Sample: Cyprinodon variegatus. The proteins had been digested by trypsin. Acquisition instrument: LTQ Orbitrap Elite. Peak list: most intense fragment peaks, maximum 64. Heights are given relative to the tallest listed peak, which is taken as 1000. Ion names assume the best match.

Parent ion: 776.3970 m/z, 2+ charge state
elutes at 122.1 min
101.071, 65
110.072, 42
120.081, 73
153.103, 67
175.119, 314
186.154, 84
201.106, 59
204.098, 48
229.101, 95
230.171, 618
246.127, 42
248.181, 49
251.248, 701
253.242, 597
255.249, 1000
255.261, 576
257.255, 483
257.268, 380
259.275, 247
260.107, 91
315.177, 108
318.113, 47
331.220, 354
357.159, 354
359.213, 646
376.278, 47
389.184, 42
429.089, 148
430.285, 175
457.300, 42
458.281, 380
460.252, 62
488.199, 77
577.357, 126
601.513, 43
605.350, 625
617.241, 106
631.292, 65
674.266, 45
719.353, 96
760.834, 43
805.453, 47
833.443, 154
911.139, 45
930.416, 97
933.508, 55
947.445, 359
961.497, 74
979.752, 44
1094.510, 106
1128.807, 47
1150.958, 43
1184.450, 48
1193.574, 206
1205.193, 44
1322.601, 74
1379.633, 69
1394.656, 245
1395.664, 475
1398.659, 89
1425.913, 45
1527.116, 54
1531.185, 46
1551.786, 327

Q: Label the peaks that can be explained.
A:
- y1 +R, 175.119
- y4 +EGV, 460.252
- y6 +QM, 719.353
- y8 +PM, 947.445
- y9 +F, 1094.510
- y10 +V, 1193.574
- b1 +(+229.16)-E, 359.213
- b2 +V, 458.281
- b3 +F, 605.350
- b5 +PM, 833.443
- b6 +Q, 961.497
- y8-NH3, 930.416
- a1, 331.220
- a2, 430.285
- a3, 577.357
- a5, 805.453
- a6, 933.508
- prec, 1551.786
- int MEG, 318.113
- int PMQ, 357.159
- int PMQM, 488.199
- int PMQME, 617.241
- int PMQMEG, 674.266
- imm. Q, 101.071
- imm. F, 120.081
- cleaved tag, 230.171

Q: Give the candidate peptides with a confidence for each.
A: {"(+229.16)-EVFPMQMEGVR": 0.99}

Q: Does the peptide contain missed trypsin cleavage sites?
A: None present.

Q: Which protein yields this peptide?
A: Translocase of outer mitochondrial membrane 40 homolog (yeast) (A0A3Q2D2V1), residues 73 to 83.

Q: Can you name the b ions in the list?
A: b1, b2, b3, b5 and b6.

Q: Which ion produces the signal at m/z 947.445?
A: m/z 947.445, ion y8, the last 8 residues (PMQMEGVR), charge 1+.